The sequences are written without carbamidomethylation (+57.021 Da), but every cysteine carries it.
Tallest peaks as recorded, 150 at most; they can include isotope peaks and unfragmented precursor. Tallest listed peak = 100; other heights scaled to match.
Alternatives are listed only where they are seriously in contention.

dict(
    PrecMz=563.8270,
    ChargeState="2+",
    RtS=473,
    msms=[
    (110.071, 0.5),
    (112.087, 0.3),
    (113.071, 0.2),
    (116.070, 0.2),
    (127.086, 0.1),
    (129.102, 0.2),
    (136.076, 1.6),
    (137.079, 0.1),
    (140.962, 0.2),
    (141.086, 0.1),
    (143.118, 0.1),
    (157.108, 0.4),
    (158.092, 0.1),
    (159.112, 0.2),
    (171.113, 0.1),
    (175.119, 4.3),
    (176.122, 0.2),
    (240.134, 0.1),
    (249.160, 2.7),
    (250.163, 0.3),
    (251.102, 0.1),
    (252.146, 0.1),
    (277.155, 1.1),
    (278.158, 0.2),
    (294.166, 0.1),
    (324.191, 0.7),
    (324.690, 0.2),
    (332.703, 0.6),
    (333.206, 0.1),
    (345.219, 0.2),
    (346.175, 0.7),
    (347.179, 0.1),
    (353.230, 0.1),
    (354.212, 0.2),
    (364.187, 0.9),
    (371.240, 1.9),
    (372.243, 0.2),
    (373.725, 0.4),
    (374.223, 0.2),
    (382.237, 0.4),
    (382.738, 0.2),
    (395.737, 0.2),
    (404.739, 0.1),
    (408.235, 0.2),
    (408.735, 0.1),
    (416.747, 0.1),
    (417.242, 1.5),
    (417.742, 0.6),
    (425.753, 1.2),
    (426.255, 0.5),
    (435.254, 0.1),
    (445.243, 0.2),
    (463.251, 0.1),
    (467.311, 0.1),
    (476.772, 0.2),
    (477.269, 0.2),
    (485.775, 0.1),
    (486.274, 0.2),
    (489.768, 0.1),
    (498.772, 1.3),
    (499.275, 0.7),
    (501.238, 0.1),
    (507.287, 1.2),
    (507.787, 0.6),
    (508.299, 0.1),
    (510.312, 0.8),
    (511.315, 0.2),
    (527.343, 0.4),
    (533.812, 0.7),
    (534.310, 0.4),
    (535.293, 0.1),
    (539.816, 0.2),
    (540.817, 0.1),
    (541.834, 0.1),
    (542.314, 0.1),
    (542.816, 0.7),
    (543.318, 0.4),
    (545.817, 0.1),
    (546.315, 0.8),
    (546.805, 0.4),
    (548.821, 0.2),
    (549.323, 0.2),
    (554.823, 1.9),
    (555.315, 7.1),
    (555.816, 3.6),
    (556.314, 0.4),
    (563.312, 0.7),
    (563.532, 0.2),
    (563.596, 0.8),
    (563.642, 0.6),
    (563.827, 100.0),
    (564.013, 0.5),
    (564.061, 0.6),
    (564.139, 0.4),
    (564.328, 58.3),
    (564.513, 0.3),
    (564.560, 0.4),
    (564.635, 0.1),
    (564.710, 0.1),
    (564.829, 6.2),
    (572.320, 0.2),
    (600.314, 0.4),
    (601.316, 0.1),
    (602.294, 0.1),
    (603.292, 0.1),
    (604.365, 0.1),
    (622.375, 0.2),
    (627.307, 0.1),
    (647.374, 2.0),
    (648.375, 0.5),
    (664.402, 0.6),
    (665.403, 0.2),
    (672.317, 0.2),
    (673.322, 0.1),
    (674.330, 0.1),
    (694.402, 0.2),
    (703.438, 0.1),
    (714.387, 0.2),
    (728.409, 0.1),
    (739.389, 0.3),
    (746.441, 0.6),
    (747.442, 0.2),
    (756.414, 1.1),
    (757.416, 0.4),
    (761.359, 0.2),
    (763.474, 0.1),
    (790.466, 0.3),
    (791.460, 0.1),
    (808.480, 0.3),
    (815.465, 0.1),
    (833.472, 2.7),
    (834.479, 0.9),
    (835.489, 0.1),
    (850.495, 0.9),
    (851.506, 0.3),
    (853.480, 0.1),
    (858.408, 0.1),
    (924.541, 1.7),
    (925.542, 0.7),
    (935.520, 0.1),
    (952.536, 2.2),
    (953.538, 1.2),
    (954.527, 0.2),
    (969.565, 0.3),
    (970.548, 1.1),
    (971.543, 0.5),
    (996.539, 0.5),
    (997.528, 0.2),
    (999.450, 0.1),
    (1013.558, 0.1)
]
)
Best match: LYSVHRPVR, confident, 99%
Elemental formula: C51H83N17O12; Bond coverage: 7 of 8; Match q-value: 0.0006; Taxon: Rattus norvegicus; Precursor neutral mass: 1125.639 Da; Order not fixed by the main ion series: P7-V8
Fragment assignments: [(563.827, "prec 2+"), (555.315, "prec-NH3 2+"), (175.119, "y1"), (555.816, "prec-NH3 2+ 13C"), (833.472, "y7-NH3"), (249.160, "a2"), (952.536, "b8"), (647.374, "y5-NH3"), (371.240, "y3"), (554.823, "prec-H2O 2+"), (924.541, "a8"), (136.076, "Y immonium"), (417.242, "y7-NH3 2+"), (498.772, "y8-NH3 2+"), (425.753, "y7 2+"), (953.538, "b8 13C"), (507.287, "y8 2+"), (756.414, "b6"), (277.155, "b2"), (364.187, "b3"), (834.479, "y7-NH3 13C"), (850.495, "y7"), (510.312, "y4-NH3"), (324.191, "y5-NH3 2+"), (346.175, "b3-H2O"), (925.542, "a8 13C"), (499.275, "y8-NH3 2+ 13C"), (746.441, "y6-NH3"), (417.742, "y7-NH3 2+ 13C"), (664.402, "y5"), (332.703, "y5 2+"), (507.787, "y8 2+ 13C"), (648.375, "y5-NH3 13C"), (110.071, "H immonium"), (426.255, "y7 2+ 13C"), (996.539, "y8-NH3"), (556.314, "prec-NH3 2+ 13C2"), (757.416, "b6 13C"), (382.237, "y6 2+"), (600.314, "b5"), (157.108, "y1-H2O"), (373.725, "y6-NH3 2+"), (527.343, "y4"), (112.087, "R-NH3 immonium"), (851.506, "y7 13C"), (250.163, "a2 13C"), (739.389, "b6-NH3"), (324.690, "y5-NH3 2+ 13C"), (572.320, "a5"), (372.243, "y3 13C"), (354.212, "y3-NH3"), (382.738, "y6 2+ 13C"), (445.243, "b4-H2O"), (747.442, "y6-NH3 13C"), (176.122, "y1 13C"), (511.315, "y4-NH3 13C"), (665.403, "y5 13C"), (476.772, "b8 2+"), (374.223, "y6-NH3 2+ 13C"), (278.158, "b2 13C"), (333.206, "y5 2+ 13C"), (601.316, "b5 13C"), (353.230, "y3-H2O"), (294.166, "int(HR)"), (1013.558, "y8"), (251.102, "int(YS)"), (158.092, "y1-NH3"), (463.251, "b4"), (763.474, "y6"), (835.489, "y7-NH3 13C2"), (347.179, "b3-H2O 13C"), (416.747, "y7-H2O 2+"), (137.079, "Y immonium 13C")]

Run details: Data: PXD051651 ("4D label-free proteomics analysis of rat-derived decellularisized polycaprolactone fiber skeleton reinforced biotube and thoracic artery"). The sample analysed here came from Rattus norvegicus. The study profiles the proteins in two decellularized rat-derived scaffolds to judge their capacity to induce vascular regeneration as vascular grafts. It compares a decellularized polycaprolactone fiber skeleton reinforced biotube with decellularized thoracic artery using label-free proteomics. The sample: material: decellularized polycaprolactone fiber reinforced biotube. Digestion protease: trypsin. These are HCD spectra acquired on Orbitrap Fusion.